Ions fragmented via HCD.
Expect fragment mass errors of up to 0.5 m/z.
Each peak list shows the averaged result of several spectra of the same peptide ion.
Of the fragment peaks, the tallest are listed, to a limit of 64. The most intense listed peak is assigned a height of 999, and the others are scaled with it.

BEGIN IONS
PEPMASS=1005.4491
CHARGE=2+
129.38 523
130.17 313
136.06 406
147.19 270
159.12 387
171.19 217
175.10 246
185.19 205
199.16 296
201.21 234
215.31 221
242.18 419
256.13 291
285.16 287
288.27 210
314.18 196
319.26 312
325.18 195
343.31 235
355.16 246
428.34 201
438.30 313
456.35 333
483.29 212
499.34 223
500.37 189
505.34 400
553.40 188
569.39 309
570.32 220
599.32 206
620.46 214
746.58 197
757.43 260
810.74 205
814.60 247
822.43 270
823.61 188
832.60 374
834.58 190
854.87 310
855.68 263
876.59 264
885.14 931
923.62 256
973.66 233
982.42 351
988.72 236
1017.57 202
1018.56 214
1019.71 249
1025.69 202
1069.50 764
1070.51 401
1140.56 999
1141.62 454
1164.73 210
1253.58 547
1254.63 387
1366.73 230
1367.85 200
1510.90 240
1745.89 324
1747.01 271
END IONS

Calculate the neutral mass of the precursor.
M = (m/z − 1.00728) × 2 = 2008.884 Da.

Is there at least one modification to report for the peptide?
Yes, specifically carbamidomethylation on C11.

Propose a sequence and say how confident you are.
WDPTGSLLASC[Carbamidomethyl]SDDWTAK
ID confidence: secure, 99%

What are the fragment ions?
147.19 y1, 319.26 y3, 505.34 y4, 620.46 y5, 822.43 y7, 982.42 y8, 1069.50 y9, 1140.56 y10, 1253.58 y11, 1366.73 y12, 1510.90 y14, 854.87 y16²⁺, 757.43 b7, 201.21 y2-NH3, 285.16 b2-NH3, 923.62 b9-H2O, 1070.51 y9 13C, 1141.62 y10 13C, 1254.63 y11 13C, 1367.85 y12 13C

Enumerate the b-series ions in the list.
b7.

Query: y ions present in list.
y1, y3, y4, y5, y7, y8, y9, y10, y11, y12, y14 and y16.